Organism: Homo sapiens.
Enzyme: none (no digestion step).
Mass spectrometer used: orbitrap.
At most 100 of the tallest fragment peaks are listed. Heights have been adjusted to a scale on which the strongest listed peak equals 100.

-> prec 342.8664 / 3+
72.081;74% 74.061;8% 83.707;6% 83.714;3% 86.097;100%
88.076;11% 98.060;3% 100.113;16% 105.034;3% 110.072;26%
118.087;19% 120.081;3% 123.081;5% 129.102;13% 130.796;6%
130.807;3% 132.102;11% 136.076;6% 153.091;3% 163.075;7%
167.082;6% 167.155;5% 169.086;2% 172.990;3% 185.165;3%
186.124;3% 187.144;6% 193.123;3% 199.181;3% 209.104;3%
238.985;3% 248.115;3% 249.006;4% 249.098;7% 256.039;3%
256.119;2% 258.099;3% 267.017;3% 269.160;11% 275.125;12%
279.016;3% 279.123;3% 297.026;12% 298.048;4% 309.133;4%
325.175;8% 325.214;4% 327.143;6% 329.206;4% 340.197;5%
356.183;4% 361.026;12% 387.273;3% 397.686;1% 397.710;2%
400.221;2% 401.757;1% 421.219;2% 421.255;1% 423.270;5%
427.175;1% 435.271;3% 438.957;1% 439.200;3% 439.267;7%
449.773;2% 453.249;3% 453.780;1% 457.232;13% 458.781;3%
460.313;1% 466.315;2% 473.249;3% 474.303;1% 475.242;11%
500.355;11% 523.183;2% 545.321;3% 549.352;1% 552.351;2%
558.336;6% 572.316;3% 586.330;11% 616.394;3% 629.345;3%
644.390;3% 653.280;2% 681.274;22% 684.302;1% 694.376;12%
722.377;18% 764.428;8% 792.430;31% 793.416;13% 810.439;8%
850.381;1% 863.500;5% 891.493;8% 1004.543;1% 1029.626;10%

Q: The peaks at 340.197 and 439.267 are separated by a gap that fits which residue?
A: With a residue mass of 99.068, valine (V) matches the gap of 99.070.

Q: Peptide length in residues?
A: Length: 9 residues.

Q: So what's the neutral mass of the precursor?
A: By the relation M = (m/z − 1.00728) × 3, M is 1025.577 Da.

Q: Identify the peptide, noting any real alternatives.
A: HHVTIVAHL 99%

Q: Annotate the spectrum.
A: y1 +L 132.102 | y2 +H 269.160 | y3 +A 340.197 | y4 +V 439.267 | y5 +I 552.351 | b2 +HH 275.125 | b4 +VT 475.242 | y4-18 421.255 | b3-18 356.183 | b4-18 457.232 | imm. V 72.081 | imm. T 74.061 | imm. L/I 86.097 | imm. H 110.072

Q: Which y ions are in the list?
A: y1, y2, y3, y4 and y5.

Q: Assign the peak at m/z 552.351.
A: m/z 552.351 = y5; the last 5 residues (IVAHL), charge 1+.

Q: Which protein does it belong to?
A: FIGNL1-interacting regulator of recombination and mitosis (FIRRM, Q9NSG2), residues 475 to 483.